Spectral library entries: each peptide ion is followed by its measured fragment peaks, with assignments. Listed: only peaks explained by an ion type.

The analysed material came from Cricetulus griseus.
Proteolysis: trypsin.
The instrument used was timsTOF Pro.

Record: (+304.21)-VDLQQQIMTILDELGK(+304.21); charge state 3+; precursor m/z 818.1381
451.32 = 17 <y(1)>
508.34 = 80 <y(2)>
519.31 = 20 <b(2)>
621.42 = 34 <y(3)>
632.39 = 27 <b(3)>
732.45 = 9 <y(4)-H2O>
750.47 = 30 <y(4)>
760.45 = 70 <b(4)>
865.50 = 59 <y(5)>
888.51 = 31 <b(5)>
978.58 = 28 <y(6)>
1016.56 = 100 <b(6)>
1129.65 = 13 <b(7)>
1260.68 = 14 <b(8)>
1343.74 = 20 <b(9)-H2O>
Probability correct: 99%

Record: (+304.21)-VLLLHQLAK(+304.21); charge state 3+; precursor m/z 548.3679
110.07 = 100 <immonium H>
305.22 = 11 <tag ion>
376.29 = 5 <a(1)>
404.28 = 26 <b(1)>
451.32 = 8 <y(1)>
517.37 = 48 <b(2)>
522.36 = 14 <y(2)>
602.45 = 8 <a(3)>
630.45 = 49 <b(3)>
635.44 = 8 <y(3)>
743.53 = 39 <b(4)>
763.50 = 6 <y(4)>
Probability correct: 99%

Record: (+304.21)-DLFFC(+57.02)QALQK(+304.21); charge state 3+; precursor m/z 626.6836
120.08 = 100 <immonium F>
420.24 = 7 <b(1)>
451.32 = 9 <y(1)>
533.32 = 22 <b(2)>
562.35 = 3 <y(2)-NH3>
579.38 = 12 <y(2)>
652.40 = 6 <a(3)>
680.39 = 61 <b(3)>
692.46 = 6 <y(3)>
827.46 = 23 <b(4)>
Probability correct: 99%

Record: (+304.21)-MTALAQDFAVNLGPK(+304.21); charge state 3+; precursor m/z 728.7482
120.08 = 91 <immonium F>
244.09 = 8 <internal QD>
315.13 = 10 <internal AQD>
428.21 = 5 <internal LAQD>
436.26 = 5 <b(1)>
451.32 = 12 <y(1)>
537.30 = 13 <b(2)>
548.37 = 52 <y(2)>
580.34 = 5 <a(3)>
605.39 = 85 <y(3)>
608.34 = 69 <b(3)>
693.43 = 11 <a(4)>
718.47 = 21 <y(4)>
721.42 = 100 <b(4)>
792.46 = 86 <b(5)>
815.50 = 6 <y(5)-NH3>
832.52 = 23 <y(5)>
920.52 = 9 <b(6)>
931.59 = 5 <y(6)>
1035.55 = 63 <b(7)>
1182.61 = 5 <b(8)>
1253.65 = 5 <b(9)>
Probability correct: 99%

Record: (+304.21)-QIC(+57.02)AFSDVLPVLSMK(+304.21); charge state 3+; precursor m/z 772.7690
120.08 = 100 <immonium F>
169.13 = 65 <internal PV-CO>
197.13 = 14 <internal PV>
433.27 = 21 <b(1)>
451.32 = 27 <y(1)>
489.80 = 6 <y(6)^2+>
546.35 = 29 <b(2)>
582.36 = 26 <y(2)>
669.39 = 59 <y(3)>
706.39 = 39 <b(3)>
749.43 = 8 <a(4)>
777.42 = 87 <b(4)>
782.47 = 41 <y(4)>
881.54 = 10 <y(5)>
924.50 = 24 <b(5)>
978.60 = 66 <y(6)>
1108.54 = 5 <b(7)-H2O>
1126.55 = 61 <b(7)>
1225.61 = 21 <b(8)>
1338.71 = 5 <b(9)>
Probability correct: 99%